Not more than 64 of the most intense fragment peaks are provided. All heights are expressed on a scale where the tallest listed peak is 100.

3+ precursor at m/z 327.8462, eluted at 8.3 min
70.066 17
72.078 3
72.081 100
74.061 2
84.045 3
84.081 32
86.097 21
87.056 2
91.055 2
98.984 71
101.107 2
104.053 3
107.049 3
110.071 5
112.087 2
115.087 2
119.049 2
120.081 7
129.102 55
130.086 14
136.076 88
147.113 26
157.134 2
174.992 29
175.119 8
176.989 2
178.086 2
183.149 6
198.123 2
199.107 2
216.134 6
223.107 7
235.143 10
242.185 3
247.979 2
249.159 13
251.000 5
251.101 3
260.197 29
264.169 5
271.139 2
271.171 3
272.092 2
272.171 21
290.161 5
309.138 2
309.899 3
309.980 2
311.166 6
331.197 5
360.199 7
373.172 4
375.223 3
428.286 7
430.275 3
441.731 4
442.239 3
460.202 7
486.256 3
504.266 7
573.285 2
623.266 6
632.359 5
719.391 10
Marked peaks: y1 +K = 147.11 | y1(2+) = 74.06 | y2 +L = 260.20 | y3 +D = 375.22 | y4 +E = 504.27 | y5 +K = 632.36 | y6 +S = 719.39 | y6(2+) = 360.20 | y7(2+) +Y = 441.73 | y1-18 = 129.10 | y1-17 = 130.09 | y2-18 = 242.19 | y4-18 = 486.26 | a2 = 235.14 | SK-18 internal = 198.12 | SK internal = 216.13 | YS-28 internal = 223.11 | YS internal = 251.10 | KED internal = 373.17 | SKED internal = 460.20 | imm. V = 72.08 | imm. E-18 = 84.05 | imm. K-17 = 84.08 | imm. L/I = 86.10 | imm. K = 101.11 | imm. Y = 136.08
Suggested sequence: VYSKEDLK
Estimated confidence: 99%
Monoisotopic mass: 980.5179 Da
Backbone bonds with an ion: 7 of 7
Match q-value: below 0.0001
Protein match: Protein-arginine deiminase type-2 (PADI2, Q9Y2J8)
Protein positions: 172-179
Neutral mass: 980.517 Da

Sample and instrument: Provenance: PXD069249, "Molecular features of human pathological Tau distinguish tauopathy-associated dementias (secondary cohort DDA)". Sample from Homo sapiens. Brain homogenised, sarkosyl-insoluble fraction isolated, FASP digestion with trypsin, C18 desalting; nanoLC (120 min gradient, C18) on Q Exactive, label-free DDA with HCD. Recorded for this sample: material: brain tissue, Brodmann area 39; extract: sarkosyl-insoluble fraction; clinical group: Pick's disease. The protein sample was treated with trypsin for digestion. Instrument: Q Exactive HF (fragmentation by HCD).